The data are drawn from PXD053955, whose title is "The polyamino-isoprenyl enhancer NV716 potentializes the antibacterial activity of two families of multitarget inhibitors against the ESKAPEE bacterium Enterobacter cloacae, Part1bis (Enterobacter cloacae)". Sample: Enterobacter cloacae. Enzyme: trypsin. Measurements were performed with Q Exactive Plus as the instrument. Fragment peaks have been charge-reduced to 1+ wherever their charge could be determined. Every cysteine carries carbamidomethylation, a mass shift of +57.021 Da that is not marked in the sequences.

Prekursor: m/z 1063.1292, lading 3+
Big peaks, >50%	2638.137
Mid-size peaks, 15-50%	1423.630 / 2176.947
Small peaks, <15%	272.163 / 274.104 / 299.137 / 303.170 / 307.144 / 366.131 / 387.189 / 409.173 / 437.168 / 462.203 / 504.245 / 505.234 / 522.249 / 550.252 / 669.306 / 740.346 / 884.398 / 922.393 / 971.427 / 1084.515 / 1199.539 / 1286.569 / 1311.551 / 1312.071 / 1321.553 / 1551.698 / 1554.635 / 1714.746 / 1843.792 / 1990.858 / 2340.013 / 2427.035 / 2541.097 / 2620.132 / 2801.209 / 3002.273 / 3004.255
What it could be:
  IASDYPNSYWFEYQHSDISGSAFSQCK, probability 99%
Monoisotopic mass: 3186.3665 Da; Intensity explained: 84%; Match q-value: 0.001; Protein match: Immunity MXAN-0049 protein domain-containing protein (HWQ14_21720, A0A7H8UJQ1); Protein positions: 6-32; Precursor neutral mass: 3186.366 Da; Order not fixed by the main ion series: I1-S3, G20-S21, F23-Q25, C26-K27
Explained peaks:
b3: 272.163
internal ASD: 274.104
internal PNS: 299.137
y2: 307.144
internal SDY: 366.131
b4: 387.189
internal ASDY: 437.168
internal YPNS: 462.203
b5: 550.252
y5: 669.306
y6: 740.346
y8: 884.398
y16^2+: 922.393
y9: 971.427
y10: 1084.515
y11: 1199.539
y12: 1286.569
y13: 1423.630
y14: 1551.698
y15: 1714.746
y16: 1843.792
y17: 1990.858
y18: 2176.947
y19: 2340.013
y20: 2427.035
y21: 2541.097
y22-18: 2620.132
y22: 2638.137
y23: 2801.209